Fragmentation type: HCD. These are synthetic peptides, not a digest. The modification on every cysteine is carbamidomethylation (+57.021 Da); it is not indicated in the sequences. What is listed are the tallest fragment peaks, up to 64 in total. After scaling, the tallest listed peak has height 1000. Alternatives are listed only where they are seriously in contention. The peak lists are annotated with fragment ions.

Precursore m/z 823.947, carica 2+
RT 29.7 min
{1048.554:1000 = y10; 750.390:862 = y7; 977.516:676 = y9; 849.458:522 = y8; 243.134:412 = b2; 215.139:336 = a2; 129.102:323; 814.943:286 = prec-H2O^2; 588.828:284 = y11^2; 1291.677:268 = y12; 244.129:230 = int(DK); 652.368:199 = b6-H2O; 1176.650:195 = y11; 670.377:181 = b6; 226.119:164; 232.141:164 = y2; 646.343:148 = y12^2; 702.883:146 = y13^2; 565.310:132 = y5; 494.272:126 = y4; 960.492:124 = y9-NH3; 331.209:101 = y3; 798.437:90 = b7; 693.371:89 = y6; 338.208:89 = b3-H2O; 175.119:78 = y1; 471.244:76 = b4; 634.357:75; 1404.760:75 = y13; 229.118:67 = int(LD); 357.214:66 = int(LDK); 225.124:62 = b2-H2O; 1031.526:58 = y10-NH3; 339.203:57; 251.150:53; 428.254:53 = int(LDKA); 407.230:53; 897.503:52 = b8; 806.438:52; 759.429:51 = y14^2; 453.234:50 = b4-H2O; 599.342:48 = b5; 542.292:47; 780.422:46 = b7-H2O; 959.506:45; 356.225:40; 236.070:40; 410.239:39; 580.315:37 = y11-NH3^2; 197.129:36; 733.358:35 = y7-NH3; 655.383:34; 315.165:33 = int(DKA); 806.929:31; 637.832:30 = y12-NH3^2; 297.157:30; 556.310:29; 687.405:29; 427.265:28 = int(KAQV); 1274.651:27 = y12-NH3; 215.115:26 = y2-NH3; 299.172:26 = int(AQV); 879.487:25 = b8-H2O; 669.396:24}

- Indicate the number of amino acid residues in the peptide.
  The peptide is 15 residues long.

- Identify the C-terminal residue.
  R = arginine.

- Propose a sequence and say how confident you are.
  * ELLDKAQVGQAYVGR, confident, 99%

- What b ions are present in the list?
  b2, b4, b5, b6, b7 and b8.

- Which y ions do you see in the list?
  y1, y2, y3, y4, y5, y6, y7, y8, y9, y10, y11, y12, y13 and y14.

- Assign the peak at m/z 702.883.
  You are looking at y13^2 at m/z 702.883, which corresponds to the last 13 residues (LDKAQVGQAYVGR), charge 2+.

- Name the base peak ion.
  For m/z 1048.554, the assignment is y10: the last 10 residues (AQVGQAYVGR), charge 1+.